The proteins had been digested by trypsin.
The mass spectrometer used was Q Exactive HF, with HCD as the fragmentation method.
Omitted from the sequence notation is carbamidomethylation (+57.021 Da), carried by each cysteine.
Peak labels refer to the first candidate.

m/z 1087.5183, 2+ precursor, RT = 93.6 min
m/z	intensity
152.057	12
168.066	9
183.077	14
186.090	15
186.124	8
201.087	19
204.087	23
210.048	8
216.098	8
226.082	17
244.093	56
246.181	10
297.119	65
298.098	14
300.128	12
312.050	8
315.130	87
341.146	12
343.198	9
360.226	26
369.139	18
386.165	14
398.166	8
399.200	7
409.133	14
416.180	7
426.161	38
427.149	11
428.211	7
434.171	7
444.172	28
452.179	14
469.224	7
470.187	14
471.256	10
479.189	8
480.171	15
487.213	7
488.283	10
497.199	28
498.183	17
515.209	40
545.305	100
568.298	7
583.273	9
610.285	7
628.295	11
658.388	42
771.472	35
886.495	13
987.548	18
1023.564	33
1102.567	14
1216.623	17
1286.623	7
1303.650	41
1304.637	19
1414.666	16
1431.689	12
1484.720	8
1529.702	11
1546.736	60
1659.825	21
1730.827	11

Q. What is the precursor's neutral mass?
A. From (m/z − 1.00728) × 2 we get 2173.022 Da.

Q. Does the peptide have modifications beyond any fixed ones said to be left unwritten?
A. No modification to report.

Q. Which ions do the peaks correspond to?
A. y2 +VK 246.181, y3 +N 360.226, y4 +Q 488.283, y5 +G 545.305, y6 +L 658.388, y7 +L 771.472, y8 +D 886.495, y9 +T 987.548, y10 +D 1102.567, y11 +N 1216.623, y12 +S 1303.650, y14 +DQ 1546.736, y15 +I 1659.825, b2 +EA 201.087, b3 +N 315.130, b4 +E 444.172, b5 +A 515.209, b6 +I 628.295, y3-NH3 343.198, y4-NH3 471.256, y12-NH3 1286.623, y14-NH3 1529.702, b2-H2O 183.077, b3-H2O 297.119, b4-H2O 426.161, b4-NH3 427.149, b5-H2O 497.199, b5-NH3 498.183, b6-H2O 610.285, a4 416.180, a5 487.213, internal QS 216.098, internal NE-H2O 226.082, internal NE 244.093, internal GQN 300.128, internal ANEA 386.165, internal GQNV 399.200, internal NEAI 428.211

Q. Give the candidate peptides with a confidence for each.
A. EANEAIDQSNDTDLLGQNVK (99%)